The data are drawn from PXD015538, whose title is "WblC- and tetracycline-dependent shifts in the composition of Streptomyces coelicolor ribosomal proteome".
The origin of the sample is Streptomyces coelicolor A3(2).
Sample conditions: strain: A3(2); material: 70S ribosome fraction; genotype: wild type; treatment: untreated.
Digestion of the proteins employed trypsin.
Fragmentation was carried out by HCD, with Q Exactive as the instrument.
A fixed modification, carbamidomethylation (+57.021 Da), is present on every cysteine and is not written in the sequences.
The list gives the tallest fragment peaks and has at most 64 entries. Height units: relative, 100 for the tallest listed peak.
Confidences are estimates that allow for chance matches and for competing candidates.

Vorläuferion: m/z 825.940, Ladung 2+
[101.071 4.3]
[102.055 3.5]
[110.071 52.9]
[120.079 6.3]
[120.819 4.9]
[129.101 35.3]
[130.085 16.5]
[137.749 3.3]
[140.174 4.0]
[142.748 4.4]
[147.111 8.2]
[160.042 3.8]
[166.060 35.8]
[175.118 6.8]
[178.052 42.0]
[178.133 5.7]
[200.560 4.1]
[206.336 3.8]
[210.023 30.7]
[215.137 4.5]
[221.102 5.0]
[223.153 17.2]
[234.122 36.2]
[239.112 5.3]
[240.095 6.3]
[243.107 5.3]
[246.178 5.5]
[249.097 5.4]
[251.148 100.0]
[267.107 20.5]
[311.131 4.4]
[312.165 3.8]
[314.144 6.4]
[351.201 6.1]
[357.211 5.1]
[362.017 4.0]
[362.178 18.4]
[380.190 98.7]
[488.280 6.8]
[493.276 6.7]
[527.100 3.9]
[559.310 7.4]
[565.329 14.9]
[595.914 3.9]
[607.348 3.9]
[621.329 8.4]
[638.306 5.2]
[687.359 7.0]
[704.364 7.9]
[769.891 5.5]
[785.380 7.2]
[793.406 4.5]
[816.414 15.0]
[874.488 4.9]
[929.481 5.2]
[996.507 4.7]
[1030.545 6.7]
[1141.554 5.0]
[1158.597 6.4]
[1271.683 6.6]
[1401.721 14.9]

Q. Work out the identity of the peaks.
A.
  147.111 y1 +K
  246.178 y2 +V
  488.280 y4 +NQ
  559.310 y5 +A
  816.414 y7 +EQ
  1030.545 y9 +TI
  1158.597 y10 +Q
  1271.683 y11 +I
  251.148 b2 +IH
  380.190 b3 +E
  493.276 b4 +I
  621.329 b5 +Q
  129.101 y1-18
  130.085 y1-17
  357.211 y3-17
  362.178 b3-18
  704.364 b6-18
  223.153 a2
  215.137 int(TI)
  239.112 int(HE-28)
  243.107 int(NQ)
  249.097 int(HE-18)
  267.107 int(HE)
  314.144 int(QAN)
  101.071 immonium Q
  102.055 immonium E
  110.071 immonium H

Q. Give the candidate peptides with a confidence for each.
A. IHEIQTIEQANQVK
P(correct): 99%
Close rivals: nothing close

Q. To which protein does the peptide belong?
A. Large ribosomal subunit protein bL9 (rplI, Q9X8U5), residues 56 to 69.

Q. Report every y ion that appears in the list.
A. y1, y2, y4, y5, y7, y9, y10 and y11.

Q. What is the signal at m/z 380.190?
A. The ion b3 accounts for m/z 380.190: the first 3 residues (IHE), charge 1+.

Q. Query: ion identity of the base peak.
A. m/z 251.148 represents b2, namely the first 2 residues (IH), charge 1+.